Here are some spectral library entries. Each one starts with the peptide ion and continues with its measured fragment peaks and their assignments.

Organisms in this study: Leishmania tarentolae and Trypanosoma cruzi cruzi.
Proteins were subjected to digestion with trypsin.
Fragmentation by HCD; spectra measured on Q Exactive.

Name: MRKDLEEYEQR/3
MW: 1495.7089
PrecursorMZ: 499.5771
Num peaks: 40
104.053 27 imm M
110.072 39
112.088 25 imm R-NH3
115.087 11
120.081 42
123.044 21
129.103 40
130.066 13
136.076 100 imm Y
145.097 27
159.092 33
175.119 81 y(1)
201.124 12
203.119 18
207.112 12
218.147 10
239.084 16
247.109 12
251.120 18
271.121 23 b(2)-NH3
286.150 15 y(2)-NH3
288.149 14 b(2)
303.178 83 y(2)
335.181 10
373.208 22
402.240 11
432.221 59 y(3)
438.189 13
531.277 49 b(4)
595.281 81 y(4)
636.280 15
642.308 20
706.319 21 y(5)-H2O
724.325 63 y(5)
764.341 15
766.334 18
773.375 11
853.370 27 y(6)
902.435 21 b(7)
1442.082 12
Estimated confidence: confident